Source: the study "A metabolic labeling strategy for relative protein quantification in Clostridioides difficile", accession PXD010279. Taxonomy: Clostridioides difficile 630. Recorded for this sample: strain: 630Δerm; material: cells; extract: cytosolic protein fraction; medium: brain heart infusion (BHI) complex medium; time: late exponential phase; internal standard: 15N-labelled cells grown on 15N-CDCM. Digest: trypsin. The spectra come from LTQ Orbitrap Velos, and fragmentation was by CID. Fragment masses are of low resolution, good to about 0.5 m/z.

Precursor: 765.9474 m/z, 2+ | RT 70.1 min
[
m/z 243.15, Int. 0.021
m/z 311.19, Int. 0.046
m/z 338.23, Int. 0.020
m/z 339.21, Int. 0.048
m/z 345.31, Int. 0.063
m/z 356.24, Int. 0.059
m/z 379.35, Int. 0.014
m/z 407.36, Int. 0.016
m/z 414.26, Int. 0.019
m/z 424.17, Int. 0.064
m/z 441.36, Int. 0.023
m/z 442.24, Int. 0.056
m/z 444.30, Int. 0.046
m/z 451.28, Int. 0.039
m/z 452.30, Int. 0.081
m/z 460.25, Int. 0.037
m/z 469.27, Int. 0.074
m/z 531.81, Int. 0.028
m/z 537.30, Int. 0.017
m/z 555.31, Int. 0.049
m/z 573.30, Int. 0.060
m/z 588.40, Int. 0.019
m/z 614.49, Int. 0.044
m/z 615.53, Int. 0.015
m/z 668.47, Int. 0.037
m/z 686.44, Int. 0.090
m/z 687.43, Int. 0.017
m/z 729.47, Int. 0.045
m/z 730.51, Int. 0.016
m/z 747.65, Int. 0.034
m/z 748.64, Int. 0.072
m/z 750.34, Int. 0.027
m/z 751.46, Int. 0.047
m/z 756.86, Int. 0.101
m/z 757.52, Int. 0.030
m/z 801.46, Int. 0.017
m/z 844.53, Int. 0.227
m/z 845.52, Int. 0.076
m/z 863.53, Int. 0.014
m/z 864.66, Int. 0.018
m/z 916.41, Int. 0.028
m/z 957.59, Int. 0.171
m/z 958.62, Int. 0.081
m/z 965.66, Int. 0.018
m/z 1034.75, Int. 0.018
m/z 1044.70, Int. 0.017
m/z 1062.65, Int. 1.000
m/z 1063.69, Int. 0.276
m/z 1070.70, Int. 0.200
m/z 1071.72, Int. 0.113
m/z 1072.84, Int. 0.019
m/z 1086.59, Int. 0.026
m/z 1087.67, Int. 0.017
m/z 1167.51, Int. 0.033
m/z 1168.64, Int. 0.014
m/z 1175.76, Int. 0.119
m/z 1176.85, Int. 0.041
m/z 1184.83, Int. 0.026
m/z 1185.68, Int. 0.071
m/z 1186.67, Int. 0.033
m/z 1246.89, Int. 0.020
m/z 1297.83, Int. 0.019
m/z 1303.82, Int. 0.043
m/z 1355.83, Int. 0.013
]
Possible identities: {"LNGALPTIQYLISK": "firm"}
Modifications: none
Formula: C71H119N17O20
Monoisotopic mass: 1529.8817 Da
Explained intensity: 50%
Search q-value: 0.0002
Source protein: Phosphoglycerate kinase (pgk, Q181T8)
Observed mass: 1529.880 Da
Ions assigned: 338.23 (b4-H2O); 339.21 (b4-NH3); 356.24 (b4); 441.36 (a5); 451.28 (b5-H2O); 452.30 (b5-NH3); 460.25 (y4); 469.27 (b5); 531.81 (y9(2+)); 751.46 (y6); 756.86 (prec-H2O(2+)); 1062.65 (y9); 1063.69 (y9 M+1); 1175.76 (y10); 1176.85 (y10 M+1); 1184.83 (b11); 1246.89 (y11); 1297.83 (b12); 1303.82 (y12)